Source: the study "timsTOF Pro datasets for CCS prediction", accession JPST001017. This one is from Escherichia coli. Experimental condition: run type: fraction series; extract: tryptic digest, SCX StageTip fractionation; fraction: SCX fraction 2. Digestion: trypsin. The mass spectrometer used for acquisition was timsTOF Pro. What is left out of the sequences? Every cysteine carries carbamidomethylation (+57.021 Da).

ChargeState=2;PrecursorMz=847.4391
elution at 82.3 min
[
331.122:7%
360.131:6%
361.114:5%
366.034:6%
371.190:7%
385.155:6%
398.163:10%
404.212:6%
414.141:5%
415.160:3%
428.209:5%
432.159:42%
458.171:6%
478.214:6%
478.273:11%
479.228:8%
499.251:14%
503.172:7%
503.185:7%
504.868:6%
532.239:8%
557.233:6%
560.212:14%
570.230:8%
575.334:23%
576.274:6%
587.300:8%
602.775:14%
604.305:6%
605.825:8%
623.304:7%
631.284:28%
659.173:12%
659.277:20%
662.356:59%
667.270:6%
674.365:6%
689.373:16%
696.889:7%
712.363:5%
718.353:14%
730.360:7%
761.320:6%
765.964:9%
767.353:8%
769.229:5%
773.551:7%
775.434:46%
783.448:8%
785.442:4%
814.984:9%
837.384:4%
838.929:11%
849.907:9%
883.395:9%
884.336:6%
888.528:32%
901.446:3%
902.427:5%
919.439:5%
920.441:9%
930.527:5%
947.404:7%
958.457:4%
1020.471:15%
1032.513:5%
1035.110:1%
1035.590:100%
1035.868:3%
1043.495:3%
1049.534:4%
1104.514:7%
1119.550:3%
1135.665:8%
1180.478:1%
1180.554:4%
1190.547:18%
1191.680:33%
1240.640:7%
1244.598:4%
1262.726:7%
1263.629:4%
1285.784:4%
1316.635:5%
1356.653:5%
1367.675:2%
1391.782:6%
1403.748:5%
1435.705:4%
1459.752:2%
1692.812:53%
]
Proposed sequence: ACAEAGVFLISPFVGR 99%
PTMs: only the fixed ones; Formula: C77H120N20O21S; Calculated monoisotopic mass: 1692.8658 Da; Explained intensity: 47%; Observed mass: 1692.864 Da; Order taken from the database: A1-A3, F13-R16
Annotation: 361.114: internal CAE, 414.141: b4-H2O+, 432.159: b4+, 478.273: y4+, 503.185: b5+, 560.212: b6+, 575.334: y5+, 631.284: a7+, 659.277: b7+, 662.356: y6+, 775.434: y7+, 838.929: prec-NH3++, 888.528: y8+, 919.439: b9+, 1032.513: b10+, 1035.590: y9+, 1119.550: b11+, 1191.680: y11+, 1262.726: y12+, 1391.782: y13+